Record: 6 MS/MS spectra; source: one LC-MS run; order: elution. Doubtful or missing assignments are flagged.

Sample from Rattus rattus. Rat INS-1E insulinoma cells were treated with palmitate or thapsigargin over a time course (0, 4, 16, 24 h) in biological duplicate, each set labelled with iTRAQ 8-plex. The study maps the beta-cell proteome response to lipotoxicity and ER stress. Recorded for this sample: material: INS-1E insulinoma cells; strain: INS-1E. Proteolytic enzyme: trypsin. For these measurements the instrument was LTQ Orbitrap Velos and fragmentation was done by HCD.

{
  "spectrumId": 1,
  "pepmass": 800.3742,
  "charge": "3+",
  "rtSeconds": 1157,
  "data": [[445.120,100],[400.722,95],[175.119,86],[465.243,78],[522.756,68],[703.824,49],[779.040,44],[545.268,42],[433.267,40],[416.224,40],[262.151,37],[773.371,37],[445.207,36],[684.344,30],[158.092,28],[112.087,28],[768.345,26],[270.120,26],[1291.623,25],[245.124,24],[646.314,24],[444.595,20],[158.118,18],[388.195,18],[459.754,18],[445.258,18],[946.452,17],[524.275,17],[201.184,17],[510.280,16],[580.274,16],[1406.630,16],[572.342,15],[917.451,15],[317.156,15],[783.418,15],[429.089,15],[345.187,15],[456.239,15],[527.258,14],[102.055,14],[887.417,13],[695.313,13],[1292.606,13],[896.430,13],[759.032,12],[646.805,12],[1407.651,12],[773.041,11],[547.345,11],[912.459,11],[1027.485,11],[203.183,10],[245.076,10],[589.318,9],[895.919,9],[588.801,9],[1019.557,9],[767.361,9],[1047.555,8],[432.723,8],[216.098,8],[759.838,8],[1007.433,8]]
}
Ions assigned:
  175.119 y1
  262.151 y2
  432.723 y7++
  433.267 b1
  459.754 b5++
  1047.555 b6
  524.275 b6++
  588.801 b7++
  1291.623 b8
  646.314 b8++
  1406.630 b9
  703.824 b9++
  768.345 b10++
  895.919 b12++
  158.092 y1-NH3
  245.124 y2-NH3
  345.187 y3-CH4SO
  416.224 y4-CH4SO
  545.268 y5-CH4SO
  400.722 y7-CH4SO++
  572.342 b2-NH3
  580.274 b7-NH3++
  695.313 b9-NH3++
  759.838 b10-NH3++
  887.417 b12-NH3++
  1019.557 a6
  779.040 precursor-CH4SO+++
  102.055 imm. E
  112.087 imm. R-NH3
  646.805 b8++ 13C
  896.430 b12++ 13C
  1292.606 b8 13C
  1407.651 b9 13C
Interpretation: (+304.21)-QRNTNEEDDEVREAM(+15.99)SR 0.99
PTMs: an iTRAQ 8-plex tag on the N-terminus and oxidation on M15; Theoretical neutral mass: 2398.1086 Da; Observed mass: 2398.101 Da; Residues the ladder does not order: R2-N5, V11-R12, E13-M15

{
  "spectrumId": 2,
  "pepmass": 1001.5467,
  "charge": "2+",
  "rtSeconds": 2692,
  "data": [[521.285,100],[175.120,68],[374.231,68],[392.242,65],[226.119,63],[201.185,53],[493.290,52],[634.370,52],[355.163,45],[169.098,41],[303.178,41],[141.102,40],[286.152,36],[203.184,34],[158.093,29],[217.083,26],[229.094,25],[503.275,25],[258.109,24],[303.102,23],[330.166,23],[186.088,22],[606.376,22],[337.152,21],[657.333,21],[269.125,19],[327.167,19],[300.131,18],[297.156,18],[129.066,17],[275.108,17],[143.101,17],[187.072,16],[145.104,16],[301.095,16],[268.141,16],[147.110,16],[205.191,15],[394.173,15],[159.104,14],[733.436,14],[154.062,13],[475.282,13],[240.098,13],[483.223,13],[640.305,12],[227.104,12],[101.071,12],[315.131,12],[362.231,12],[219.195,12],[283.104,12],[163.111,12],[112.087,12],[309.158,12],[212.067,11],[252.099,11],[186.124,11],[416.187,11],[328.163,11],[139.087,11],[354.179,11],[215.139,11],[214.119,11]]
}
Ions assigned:
  175.120 y1
  303.178 y2
  657.333 y6
  392.242 b1
  521.285 b2
  634.370 b3
  733.436 b4
  158.093 y1-NH3
  286.152 y2-NH3
  640.305 y6-NH3
  503.275 b2-H2O
  493.290 a2
  606.376 a3
  226.119 int. PAG
  240.098 int. AGE-H2O
  258.109 int. AGE
  300.131 int. ANN
  315.131 int. GEQ
  328.163 int. NNV
  355.163 int. PAGE
  483.223 int. PAGEQ
  101.071 imm. Q
  112.087 imm. R-NH3
Interpretation: (+304.21)-SELVANNVTLPAGEQR 0.90
PTMs: an iTRAQ 8-plex tag on the N-terminus; Theoretical neutral mass: 2001.0798 Da; Observed mass: 2001.079 Da; Residues the ladder does not order: A5-L10, P11-E14

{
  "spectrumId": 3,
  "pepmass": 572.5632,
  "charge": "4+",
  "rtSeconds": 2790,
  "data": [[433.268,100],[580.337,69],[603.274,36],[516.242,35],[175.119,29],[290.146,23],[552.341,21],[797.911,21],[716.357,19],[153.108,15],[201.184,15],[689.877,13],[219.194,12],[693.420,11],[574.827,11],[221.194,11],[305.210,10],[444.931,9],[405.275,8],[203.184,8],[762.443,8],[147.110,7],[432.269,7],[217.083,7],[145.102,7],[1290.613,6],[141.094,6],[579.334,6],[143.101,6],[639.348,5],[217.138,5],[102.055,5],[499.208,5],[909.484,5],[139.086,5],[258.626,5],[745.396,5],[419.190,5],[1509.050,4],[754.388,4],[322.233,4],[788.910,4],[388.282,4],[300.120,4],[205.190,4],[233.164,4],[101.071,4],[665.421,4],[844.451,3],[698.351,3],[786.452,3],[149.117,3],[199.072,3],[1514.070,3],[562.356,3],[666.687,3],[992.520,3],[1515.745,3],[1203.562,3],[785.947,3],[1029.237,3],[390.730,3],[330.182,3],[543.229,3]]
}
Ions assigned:
  175.119 y1
  290.146 y2
  419.190 y3
  516.242 y4
  258.626 y4++
  603.274 y5
  716.357 y6
  574.827 y7++
  639.348 y8++
  689.877 y9++
  754.388 y10++
  797.911 y11++
  433.268 b1
  580.337 b2
  693.420 b3
  909.484 b5
  786.452 b8++
  499.208 y4-NH3
  698.351 y6-H2O
  745.396 y10-H2O++
  788.910 y11-H2O++
  762.443 b4-H2O
  992.520 b6-H2O
  405.275 a1
  552.341 a2
  665.421 a3
  199.072 int. SE-H2O
  217.083 int. SE
  562.356 int. EK(+304.21)
  101.071 imm. Q
  102.055 imm. E
  305.210 tag ion
Interpretation: (+304.21)-QFLSETEK(+304.21)LSPEDR 0.99
PTMs: an iTRAQ 8-plex tag on the N-terminus and an iTRAQ 8-plex tag on K8; Theoretical neutral mass: 2286.2317 Da; Observed mass: 2286.224 Da; Residues the ladder does not order: none

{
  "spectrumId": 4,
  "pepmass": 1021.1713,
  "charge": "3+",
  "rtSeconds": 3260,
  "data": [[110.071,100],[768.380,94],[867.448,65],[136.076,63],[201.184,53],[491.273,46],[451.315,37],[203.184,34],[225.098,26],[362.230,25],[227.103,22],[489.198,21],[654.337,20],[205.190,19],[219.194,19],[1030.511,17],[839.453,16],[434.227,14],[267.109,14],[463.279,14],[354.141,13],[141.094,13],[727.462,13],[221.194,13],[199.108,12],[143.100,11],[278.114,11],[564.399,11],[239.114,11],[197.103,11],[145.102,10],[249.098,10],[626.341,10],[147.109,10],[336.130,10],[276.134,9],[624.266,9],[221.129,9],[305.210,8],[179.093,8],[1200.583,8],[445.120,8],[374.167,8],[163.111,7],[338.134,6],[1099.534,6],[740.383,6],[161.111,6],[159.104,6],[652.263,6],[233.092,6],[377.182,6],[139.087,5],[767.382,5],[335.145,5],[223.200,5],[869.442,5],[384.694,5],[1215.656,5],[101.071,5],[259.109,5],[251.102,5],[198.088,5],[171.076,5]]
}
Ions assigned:
  451.315 y1
  564.399 y2
  727.462 y3
  1215.656 y7
  362.230 b1
  491.273 b2
  654.337 b3
  768.380 b4
  867.448 b5
  1030.511 b6
  1099.534 b7-H2O
  1200.583 b8-H2O
  463.279 a2
  626.341 a3
  740.383 a4
  839.453 a5
  197.103 int. SH-CO
  199.108 int. EP-CO
  225.098 int. SH
  227.103 int. EP
  233.092 int. YS-H2O
  239.114 int. HE-CO
  249.098 int. HE-H2O
  251.102 int. YS
  267.109 int. HE
  276.134 int. FQ
  278.114 int. YN
  336.130 int. SHE-H2O
  354.141 int. SHE
  374.167 int. PEF
  377.182 int. YNV
  489.198 int. PEFD
  652.263 int. PEFDY
  101.071 imm. Q
  110.071 imm. H
  136.076 imm. Y
  305.210 tag ion
Interpretation: (+304.21)-GEYNVYSTFQSHEPEFDYLK(+304.21) 0.99
PTMs: an iTRAQ 8-plex tag on the N-terminus and an iTRAQ 8-plex tag on K20; Theoretical neutral mass: 3060.4966 Da; Observed mass: 3060.492 Da; Residues the ladder does not order: S7-E13, P14-D17

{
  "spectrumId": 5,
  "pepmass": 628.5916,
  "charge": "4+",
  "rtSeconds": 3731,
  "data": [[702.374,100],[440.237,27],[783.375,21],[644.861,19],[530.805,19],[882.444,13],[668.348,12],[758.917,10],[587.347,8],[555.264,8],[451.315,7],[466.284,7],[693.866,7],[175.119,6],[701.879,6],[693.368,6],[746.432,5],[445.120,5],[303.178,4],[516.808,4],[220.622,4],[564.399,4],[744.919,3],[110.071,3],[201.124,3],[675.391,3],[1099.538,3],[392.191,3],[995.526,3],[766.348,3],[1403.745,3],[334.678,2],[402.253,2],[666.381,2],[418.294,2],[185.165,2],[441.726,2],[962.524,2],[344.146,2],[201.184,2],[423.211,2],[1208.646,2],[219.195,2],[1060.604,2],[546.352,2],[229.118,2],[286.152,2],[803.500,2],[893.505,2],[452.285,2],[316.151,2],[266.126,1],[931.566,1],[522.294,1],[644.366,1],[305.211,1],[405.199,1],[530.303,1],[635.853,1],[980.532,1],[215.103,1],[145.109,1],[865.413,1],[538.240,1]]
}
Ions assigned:
  175.119 y1
  303.178 y2
  440.237 y3
  220.622 y3++
  555.264 y4
  668.348 y5
  334.678 y5++
  783.375 y6
  392.191 y6++
  882.444 y7
  441.726 y7++
  995.526 y8
  803.500 b4
  402.253 b4++
  931.566 b5
  466.284 b5++
  1060.604 b6
  530.805 b6++
  587.347 b7++
  644.861 b8++
  1403.745 b9
  702.374 b9++
  758.917 b10++
  286.152 y2-NH3
  423.211 y3-NH3
  538.240 y4-NH3
  766.348 y6-NH3
  865.413 y7-NH3
  522.294 b6-NH3++
  635.853 b8-H2O++
  693.368 b9-H2O++
  693.866 b9-NH3++
  201.124 int. LD-CO
  215.103 int. VD
  229.118 int. LD
  266.126 int. HQ
  344.146 int. LDD
  110.071 imm. H
  305.211 tag ion
Interpretation: (+304.21)-TRLQQELDDLLVDLDHQR 0.99
PTMs: an iTRAQ 8-plex tag on the N-terminus; Theoretical neutral mass: 2510.3396 Da; Observed mass: 2510.337 Da; Residues the ladder does not order: T1-Q4

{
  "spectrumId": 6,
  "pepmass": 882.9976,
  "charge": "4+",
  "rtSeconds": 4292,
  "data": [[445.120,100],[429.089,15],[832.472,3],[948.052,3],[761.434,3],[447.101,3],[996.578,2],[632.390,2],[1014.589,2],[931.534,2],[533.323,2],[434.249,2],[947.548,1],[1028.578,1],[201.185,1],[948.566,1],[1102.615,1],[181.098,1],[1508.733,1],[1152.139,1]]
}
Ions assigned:
  434.249 b1
  533.323 b2
  632.390 b3
  761.434 b4
  832.472 b5
  931.534 b6
  1014.589 b7-H2O
Interpretation: (+304.21)-EVVEAVTIVETPPM(+15.99)VVVGIVGYVETPRGLR 0.60
Observed mass: 3527.961 Da